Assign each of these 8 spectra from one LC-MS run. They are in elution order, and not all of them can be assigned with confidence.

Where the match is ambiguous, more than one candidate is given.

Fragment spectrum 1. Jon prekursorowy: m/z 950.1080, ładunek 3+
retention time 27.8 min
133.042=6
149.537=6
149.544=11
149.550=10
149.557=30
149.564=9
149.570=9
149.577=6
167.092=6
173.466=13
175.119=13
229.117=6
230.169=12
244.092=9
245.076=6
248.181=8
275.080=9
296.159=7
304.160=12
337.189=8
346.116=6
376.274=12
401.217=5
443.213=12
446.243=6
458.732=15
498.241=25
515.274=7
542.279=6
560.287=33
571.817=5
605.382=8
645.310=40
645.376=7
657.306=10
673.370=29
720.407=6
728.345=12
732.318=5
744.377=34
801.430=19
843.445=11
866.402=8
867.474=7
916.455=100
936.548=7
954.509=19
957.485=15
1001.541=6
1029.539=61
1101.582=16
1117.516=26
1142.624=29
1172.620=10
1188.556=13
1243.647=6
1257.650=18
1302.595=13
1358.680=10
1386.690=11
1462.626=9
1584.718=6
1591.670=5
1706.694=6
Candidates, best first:
* (+229.16)-SENLQDLIDEC(+57.02)NAC(+57.02)NVVFH(+57.02)ER (fairly confident, 90%)
Matched peaks:
133.042=6 imm C(cam)
149.537=6 ?
149.544=11 ?
149.550=10 ?
149.557=30 ?
149.564=9 ?
149.570=9 ?
149.577=6 ?
167.092=6 ?
173.466=13 ?
175.119=13 y1+
229.117=6 int. DL
230.169=12 intact tag
244.092=9 int. EN
245.076=6 int. DE
248.181=8 ?
275.080=9 int. C(+57.02)N
296.159=7 ?
304.160=12 y2+
337.189=8 ?
346.116=6 int. C(+57.02)NA
376.274=12 ?
401.217=5 ?
443.213=12 ?
446.243=6 b2+
458.732=15 ?
498.241=25 y3+
515.274=7 ?
542.279=6 b3-H2O+
560.287=33 b3+
571.817=5 ?
605.382=8 ?
645.310=40 y4+
645.376=7 a4+
657.306=10 ?
673.370=29 b4+
720.407=6 ?
728.345=12 ?
732.318=5 ?
744.377=34 y5+
801.430=19 b5+
843.445=11 y6+
866.402=8 ?
867.474=7 ?
916.455=100 b6+
936.548=7 ?
954.509=19 ?
957.485=15 y7+
1001.541=6 a7+
1029.539=61 b7+
1101.582=16 ?
1117.516=26 y8+
1142.624=29 b8+
1172.620=10 ?
1188.556=13 y9+
1243.647=6 ?
1257.650=18 b9+
1302.595=13 y10+
1358.680=10 ?
1386.690=11 b10+
1462.626=9 y11+
1584.718=6 ?
1591.670=5 y12+
1706.694=6 y13+

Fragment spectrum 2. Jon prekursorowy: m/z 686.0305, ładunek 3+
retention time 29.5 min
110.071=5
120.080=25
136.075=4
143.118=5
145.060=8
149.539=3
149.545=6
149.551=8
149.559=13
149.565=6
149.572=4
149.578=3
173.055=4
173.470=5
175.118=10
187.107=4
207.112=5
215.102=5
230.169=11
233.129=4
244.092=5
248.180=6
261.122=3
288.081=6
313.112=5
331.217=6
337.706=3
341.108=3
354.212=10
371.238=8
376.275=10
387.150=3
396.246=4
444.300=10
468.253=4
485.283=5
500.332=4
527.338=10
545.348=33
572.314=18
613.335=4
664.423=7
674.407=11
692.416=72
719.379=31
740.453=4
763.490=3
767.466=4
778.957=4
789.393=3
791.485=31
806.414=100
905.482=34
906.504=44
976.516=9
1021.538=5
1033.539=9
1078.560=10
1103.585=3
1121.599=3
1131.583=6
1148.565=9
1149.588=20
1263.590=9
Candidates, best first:
* (+229.16)-TITFVDN(+0.98)GAVSFSNPVR isolated at M+2 (fairly confident, 90%)
Matched peaks:
110.071=5 ?
120.080=25 imm F
136.075=4 ?
143.118=5 ?
145.060=8 int. N(+0.98)G-CO
149.539=3 ?
149.545=6 ?
149.551=8 ?
149.559=13 ?
149.565=6 ?
149.572=4 ?
149.578=3 ?
173.055=4 int. N(+0.98)G
173.470=5 ?
175.118=10 y1+
187.107=4 int. VS
207.112=5 ?
215.102=5 int. VD
230.169=11 intact tag
233.129=4 ?
244.092=5 int. N(+0.98)GA
248.180=6 ?
261.122=3 ?
288.081=6 int. DN(+0.98)G
313.112=5 ?
331.217=6 b1+
337.706=3 ?
341.108=3 ?
354.212=10 y3-NH3+
371.238=8 y3+
376.275=10 ?
387.150=3 int. VDN(+0.98)G
396.246=4 ?
444.300=10 b2+
468.253=4 y4-NH3+
485.283=5 y4+
500.332=4 ?
527.338=10 b3-H2O+
545.348=33 b3+
572.314=18 y5+
613.335=4 ?
664.423=7 a4+
674.407=11 b4-H2O+
692.416=72 b4+
719.379=31 y6+
740.453=4 ?
763.490=3 a5+
767.466=4 ?
778.957=4 ?
789.393=3 y7-NH3+
791.485=31 b5+
806.414=100 y7+
905.482=34 y8+
906.504=44 b6+
976.516=9 y9+
1021.538=5 b7+
1033.539=9 y10+
1078.560=10 b8+
1103.585=3 ?
1121.599=3 a9+
1131.583=6 b9-H2O+
1148.565=9 y11+
1149.588=20 b9+
1263.590=9 y12+

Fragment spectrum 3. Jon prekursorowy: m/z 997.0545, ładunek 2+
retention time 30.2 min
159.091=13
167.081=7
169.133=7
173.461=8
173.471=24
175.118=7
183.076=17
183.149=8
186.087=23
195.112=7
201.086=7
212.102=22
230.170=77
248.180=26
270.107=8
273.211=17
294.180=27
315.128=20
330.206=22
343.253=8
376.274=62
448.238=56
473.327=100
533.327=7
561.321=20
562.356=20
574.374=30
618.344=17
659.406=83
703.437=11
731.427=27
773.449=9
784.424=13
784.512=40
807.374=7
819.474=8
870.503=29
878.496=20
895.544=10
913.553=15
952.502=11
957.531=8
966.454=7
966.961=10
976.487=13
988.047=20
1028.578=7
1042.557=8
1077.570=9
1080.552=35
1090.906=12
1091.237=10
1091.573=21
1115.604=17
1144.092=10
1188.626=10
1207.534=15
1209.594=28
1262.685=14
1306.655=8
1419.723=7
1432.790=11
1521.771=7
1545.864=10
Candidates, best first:
* (+229.16)-W(+31.99)IGLFSDEPITPK(+229.16) (fairly confident, 90%)
Matched peaks:
159.091=13 imm W
167.081=7 ?
169.133=7 ?
173.461=8 ?
173.471=24 ?
175.118=7 ?
183.076=17 ?
183.149=8 ?
186.087=23 ?
195.112=7 ?
201.086=7 ?
212.102=22 ?
230.170=77 intact tag
248.180=26 ?
270.107=8 ?
273.211=17 ?
294.180=27 ?
315.128=20 ?
330.206=22 ?
343.253=8 ?
376.274=62 y1+
448.238=56 b1+
473.327=100 y2+
533.327=7 a2+
561.321=20 b2+
562.356=20 ?
574.374=30 y3+
618.344=17 b3+
659.406=83 ?
703.437=11 a4+
731.427=27 b4+
773.449=9 ?
784.424=13 ?
784.512=40 y5+
807.374=7 ?
819.474=8 ?
870.503=29 ?
878.496=20 b5+
895.544=10 y6-H2O+
913.553=15 y6+
952.502=11 ?
957.531=8 ?
966.454=7 ?
966.961=10 ?
976.487=13 ?
988.047=20 precursor-H2O++
1028.578=7 y7+
1042.557=8 ?
1077.570=9 ?
1080.552=35 b7+
1090.906=12 ?
1091.237=10 ?
1091.573=21 ?
1115.604=17 y8+
1144.092=10 ?
1188.626=10 ?
1207.534=15 ?
1209.594=28 b8+
1262.685=14 y9+
1306.655=8 b9+
1419.723=7 b10+
1432.790=11 y11+
1521.771=7 ?
1545.864=10 y12+

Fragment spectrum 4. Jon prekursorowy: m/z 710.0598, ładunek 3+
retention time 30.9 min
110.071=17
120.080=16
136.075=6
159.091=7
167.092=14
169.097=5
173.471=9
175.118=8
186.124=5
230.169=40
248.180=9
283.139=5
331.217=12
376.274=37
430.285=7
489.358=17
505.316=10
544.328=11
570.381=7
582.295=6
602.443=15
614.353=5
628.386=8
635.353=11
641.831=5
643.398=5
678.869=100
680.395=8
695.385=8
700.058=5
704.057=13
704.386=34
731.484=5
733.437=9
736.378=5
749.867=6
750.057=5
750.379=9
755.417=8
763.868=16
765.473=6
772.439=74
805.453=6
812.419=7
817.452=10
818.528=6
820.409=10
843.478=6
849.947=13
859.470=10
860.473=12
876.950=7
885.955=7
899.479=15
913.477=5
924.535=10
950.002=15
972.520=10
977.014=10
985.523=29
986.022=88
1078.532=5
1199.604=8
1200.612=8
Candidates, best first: not identified

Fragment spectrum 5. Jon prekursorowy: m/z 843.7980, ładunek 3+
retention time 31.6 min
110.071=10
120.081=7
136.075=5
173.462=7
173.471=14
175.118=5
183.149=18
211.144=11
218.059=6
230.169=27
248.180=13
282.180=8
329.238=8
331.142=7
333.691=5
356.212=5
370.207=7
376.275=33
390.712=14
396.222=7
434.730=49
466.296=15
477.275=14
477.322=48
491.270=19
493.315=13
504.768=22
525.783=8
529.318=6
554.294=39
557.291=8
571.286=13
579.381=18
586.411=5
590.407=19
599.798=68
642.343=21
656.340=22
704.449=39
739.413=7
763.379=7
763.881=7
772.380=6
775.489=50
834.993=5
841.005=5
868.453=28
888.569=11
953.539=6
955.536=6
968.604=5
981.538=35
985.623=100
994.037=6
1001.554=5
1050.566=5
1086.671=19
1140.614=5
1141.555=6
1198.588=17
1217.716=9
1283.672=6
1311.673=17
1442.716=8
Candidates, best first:
* (+229.16)-VHIC(+57.02)EIC(+57.02)GLMTPIANLTK(+229.16) isolated at M+1 (confident, 99%)
Matched peaks:
110.071=10 imm H
120.081=7 ?
136.075=5 ?
173.462=7 ?
173.471=14 ?
175.118=5 ?
183.149=18 int. PI-CO
211.144=11 int. PI
218.059=6 int. C(+57.02)G
230.169=27 intact tag
248.180=13 ?
282.180=8 int. PIA
329.238=8 b1+
331.142=7 int. IC(+57.02)G
333.691=5 ?
356.212=5 ?
370.207=7 b4++
376.275=33 y1+
390.712=14 ?
396.222=7 int. PIAN
434.730=49 b5++
466.296=15 b2+
477.275=14 ?
477.322=48 y2+
491.270=19 b6++
493.315=13 y7++
504.768=22 ?
525.783=8 ?
529.318=6 ?
554.294=39 ?
557.291=8 ?
571.286=13 b7++
579.381=18 b3+
586.411=5 ?
590.407=19 y3+
599.798=68 b8++
642.343=21 ?
656.340=22 b9++
704.449=39 y4+
739.413=7 b4+
763.379=7 b11-H2O++
763.881=7 b11-H2O++ 13C
772.380=6 b11++
775.489=50 y5+
834.993=5 ?
841.005=5 ?
868.453=28 b5+
888.569=11 y6+
953.539=6 a6+
955.536=6 ?
968.604=5 y7-NH3+
981.538=35 b6+
985.623=100 y7+
994.037=6 ?
1001.554=5 ?
1050.566=5 ?
1086.671=19 y8+
1140.614=5 ?
1141.555=6 ?
1198.588=17 b8+
1217.716=9 y9+
1283.672=6 a9+
1311.673=17 b9+
1442.716=8 b10+

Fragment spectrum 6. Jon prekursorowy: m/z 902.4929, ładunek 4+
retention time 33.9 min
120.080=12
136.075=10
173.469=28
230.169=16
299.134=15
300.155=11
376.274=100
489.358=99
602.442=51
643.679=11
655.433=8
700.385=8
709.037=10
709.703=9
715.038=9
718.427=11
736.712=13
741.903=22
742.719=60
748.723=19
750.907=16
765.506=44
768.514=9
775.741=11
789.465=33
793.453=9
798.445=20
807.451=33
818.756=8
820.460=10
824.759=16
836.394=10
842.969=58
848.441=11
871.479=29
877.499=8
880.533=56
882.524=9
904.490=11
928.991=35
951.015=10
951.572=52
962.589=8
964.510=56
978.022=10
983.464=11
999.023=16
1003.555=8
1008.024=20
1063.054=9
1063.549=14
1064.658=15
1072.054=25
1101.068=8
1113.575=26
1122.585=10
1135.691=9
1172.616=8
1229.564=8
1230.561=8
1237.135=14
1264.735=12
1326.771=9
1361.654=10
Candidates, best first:
* (+229.16)-QAILIGHHGENTIAGN(+0.98)ASQTVEALADYLIK(+229.16) (confident, 98%)
Matched peaks:
120.080=12 ?
136.075=10 imm Y
173.469=28 ?
230.169=16 intact tag
299.134=15 ?
300.155=11 int. VEA
376.274=100 y1+
489.358=99 y2+
602.442=51 y3+
643.679=11 ?
655.433=8 b4+
700.385=8 b11++
709.037=10 ?
709.703=9 ?
715.038=9 b19+++
718.427=11 ?
736.712=13 ?
741.903=22 b12-H2O++
742.719=60 ?
748.723=19 b20+++
750.907=16 b12++
765.506=44 y4+
768.514=9 b5+
775.741=11 ?
789.465=33 ?
793.453=9 ?
798.445=20 b13-H2O++
807.451=33 b13++
818.756=8 ?
820.460=10 ?
824.759=16 b22+++
836.394=10 ?
842.969=58 b14++
848.441=11 b23+++
871.479=29 b15++
877.499=8 ?
880.533=56 y5+
882.524=9 ?
904.490=11 ?
928.991=35 b16++
951.015=10 ?
951.572=52 y6+
962.589=8 b7+
964.510=56 b17++
978.022=10 ?
983.464=11 ?
999.023=16 b18-H2O++
1003.555=8 ?
1008.024=20 b18++
1063.054=9 b19-H2O++
1063.549=14 b19-NH3++
1064.658=15 y7+
1072.054=25 b19++
1101.068=8 ?
1113.575=26 b20-H2O++
1122.585=10 b20++
1135.691=9 y8+
1172.616=8 ?
1229.564=8 ?
1230.561=8 ?
1237.135=14 ?
1264.735=12 y9+
1326.771=9 ?
1361.654=10 ?

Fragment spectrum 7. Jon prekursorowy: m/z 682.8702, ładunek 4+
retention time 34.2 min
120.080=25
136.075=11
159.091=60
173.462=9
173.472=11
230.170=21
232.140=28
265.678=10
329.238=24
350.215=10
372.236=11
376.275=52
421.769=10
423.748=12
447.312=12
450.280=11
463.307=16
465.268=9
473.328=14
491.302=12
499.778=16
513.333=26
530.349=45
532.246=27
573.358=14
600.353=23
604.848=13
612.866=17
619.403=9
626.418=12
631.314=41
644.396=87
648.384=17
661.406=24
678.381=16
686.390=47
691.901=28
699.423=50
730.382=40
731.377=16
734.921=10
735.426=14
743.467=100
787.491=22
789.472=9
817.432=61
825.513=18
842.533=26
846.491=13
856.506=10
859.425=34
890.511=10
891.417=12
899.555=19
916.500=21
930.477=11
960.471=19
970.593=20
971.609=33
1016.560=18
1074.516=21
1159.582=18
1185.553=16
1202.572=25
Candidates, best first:
* (+229.16)-VVEEMVADGWSAGQTLAQLHK(+229.16) isolated at M+1 (confident, 99%)
Matched peaks:
120.080=25 ?
136.075=11 ?
159.091=60 imm W
173.462=9 ?
173.472=11 ?
230.170=21 intact tag
232.140=28 ?
265.678=10 ?
329.238=24 b1+
350.215=10 ?
372.236=11 ?
376.275=52 y1+
421.769=10 ?
423.748=12 ?
447.312=12 ?
450.280=11 ?
463.307=16 ?
465.268=9 ?
473.328=14 ?
491.302=12 ?
499.778=16 ?
513.333=26 y2+
530.349=45 ?
532.246=27 ?
573.358=14 ?
600.353=23 ?
604.848=13 ?
612.866=17 y9++
619.403=9 ?
626.418=12 y3+
631.314=41 ?
644.396=87 ?
648.384=17 y10++
661.406=24 ?
678.381=16 ?
686.390=47 b4+
691.901=28 y11++
699.423=50 ?
730.382=40 ?
731.377=16 ?
734.921=10 ?
735.426=14 ?
743.467=100 ?
787.491=22 ?
789.472=9 ?
817.432=61 b5+
825.513=18 y5+
842.533=26 ?
846.491=13 ?
856.506=10 ?
859.425=34 ?
890.511=10 ?
891.417=12 ?
899.555=19 ?
916.500=21 b6+
930.477=11 ?
960.471=19 ?
970.593=20 ?
971.609=33 ?
1016.560=18 ?
1074.516=21 ?
1159.582=18 b9+
1185.553=16 ?
1202.572=25 ?

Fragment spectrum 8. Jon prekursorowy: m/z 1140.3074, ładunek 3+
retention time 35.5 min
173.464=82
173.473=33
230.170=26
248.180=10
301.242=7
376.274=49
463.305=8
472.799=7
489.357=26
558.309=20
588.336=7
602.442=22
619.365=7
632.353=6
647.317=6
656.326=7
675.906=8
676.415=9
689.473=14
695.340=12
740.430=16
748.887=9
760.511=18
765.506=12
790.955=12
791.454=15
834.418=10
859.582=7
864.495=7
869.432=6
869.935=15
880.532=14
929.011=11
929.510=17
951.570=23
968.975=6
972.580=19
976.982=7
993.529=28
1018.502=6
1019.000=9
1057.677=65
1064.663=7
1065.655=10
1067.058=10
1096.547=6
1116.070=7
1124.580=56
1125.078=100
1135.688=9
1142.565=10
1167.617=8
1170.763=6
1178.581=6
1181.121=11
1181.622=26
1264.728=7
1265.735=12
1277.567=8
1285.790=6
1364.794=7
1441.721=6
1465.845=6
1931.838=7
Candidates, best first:
* (+229.16)-VNN(+0.98)GK(+229.16)PPALETFEEFDIPTVASLLK(+229.16) isolated at M+1 (leaning, 80%)
* (+229.16)-VN(+0.98)NGK(+229.16)PPALETFEEFDIPTVASLLK(+229.16) isolated at M+1 (doubtful, 10%)
Matched peaks (best match):
173.464=82 ?
173.473=33 ?
230.170=26 intact tag
248.180=10 ?
301.242=7 a1+
376.274=49 y1+
463.305=8 ?
472.799=7 ?
489.357=26 y2+
558.309=20 b3+
588.336=7 ?
602.442=22 y3+
619.365=7 b8++
632.353=6 ?
647.317=6 ?
656.326=7 ?
675.906=8 b9++
676.415=9 ?
689.473=14 y4+
695.340=12 ?
740.430=16 b10++
748.887=9 ?
760.511=18 y5+
765.506=12 ?
790.955=12 b11++
791.454=15 b11++ 13C
834.418=10 ?
859.582=7 y6+
864.495=7 b12++
869.432=6 ?
869.935=15 ?
880.532=14 ?
929.011=11 b13++
929.510=17 b13++ 13C
951.570=23 ?
968.975=6 ?
972.580=19 b5+
976.982=7 ?
993.529=28 b14++
1018.502=6 ?
1019.000=9 ?
1057.677=65 y8+
1064.663=7 ?
1065.655=10 ?
1067.058=10 b15++
1096.547=6 ?
1116.070=7 b16-NH3++
1124.580=56 b16++
1125.078=100 b16++ 13C
1135.688=9 ?
1142.565=10 ?
1167.617=8 ?
1170.763=6 y9+
1178.581=6 ?
1181.121=11 b17++
1181.622=26 b17++ 13C
1264.728=7 ?
1265.735=12 ?
1277.567=8 ?
1285.790=6 y10+
1364.794=7 ?
1441.721=6 ?
1465.845=6 ?
1931.838=7 ?

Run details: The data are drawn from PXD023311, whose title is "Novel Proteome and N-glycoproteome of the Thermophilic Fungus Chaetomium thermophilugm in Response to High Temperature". The biological material was derived from Thermochaetoides thermophila. Sample conditions: strain: CGMCC 3.17990; material: mycelium; medium: CCM medium; time: 3 days growth; temperature: 30, 50 and 55 °C mixed in one TMT set; fraction: 7. The protein sample was treated with trypsin for digestion. Fragment spectra were generated by HCD and measured on Q Exactive Plus.